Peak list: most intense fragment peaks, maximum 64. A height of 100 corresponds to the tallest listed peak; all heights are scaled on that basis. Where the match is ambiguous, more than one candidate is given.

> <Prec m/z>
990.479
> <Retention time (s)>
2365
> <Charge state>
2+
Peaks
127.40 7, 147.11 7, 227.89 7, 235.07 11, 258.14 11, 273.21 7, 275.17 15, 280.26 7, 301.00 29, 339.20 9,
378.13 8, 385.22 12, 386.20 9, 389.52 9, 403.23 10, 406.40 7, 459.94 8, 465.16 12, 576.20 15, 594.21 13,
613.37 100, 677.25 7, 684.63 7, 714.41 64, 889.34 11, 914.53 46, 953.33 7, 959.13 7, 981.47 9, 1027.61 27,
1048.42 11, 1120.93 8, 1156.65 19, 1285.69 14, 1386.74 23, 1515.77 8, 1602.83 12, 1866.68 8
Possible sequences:
1) TEM(+15.99)SETEEIK(+72.02)TPLQQK: 90%
PTMs: oxidation on M3 and lactylation on K10; Elemental formula: C82H138N20O34S; Monoisotopic mass: 1978.9405 Da; Bonds covered: 12 of 15; Order not shown by the fragments: T1-M3, P12-L13
Peaks accounted for:
- 147.11: y(1)
- 235.07: internal-M(+15.99)S
- 258.14: y(2)-NH3
- 275.17: y(2)
- 339.20: internal-PLQ
- 378.13: b(3)
- 385.22: y(3)-H2O
- 386.20: y(3)-NH3
- 403.23: y(3)
- 465.16: b(4)
- 576.20: b(5)-H2O
- 594.21: b(5)
- 613.37: y(5)
- 677.25: b(6)-H2O
- 714.41: y(6)
- 889.34: b(8)-CH4SO
- 914.53: y(7)
- 953.33: b(8)
- 981.47: p-H2O++
- 1027.61: y(8)
- 1048.42: b(9)-H2O
- 1156.65: y(9)
- 1285.69: y(10)
- 1386.74: y(11)
- 1515.77: y(12)
- 1602.83: y(13)

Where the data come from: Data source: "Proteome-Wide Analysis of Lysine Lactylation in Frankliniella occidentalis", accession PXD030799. The sample derives from Frankliniella sp. BIOUG14947-G11. Conditions of this sample: material: whole insect; extract: anti-lactyllysine immunoaffinity enrichment. Protease used: trypsin. The spectra come from Q Exactive HF, and fragmentation was by HCD.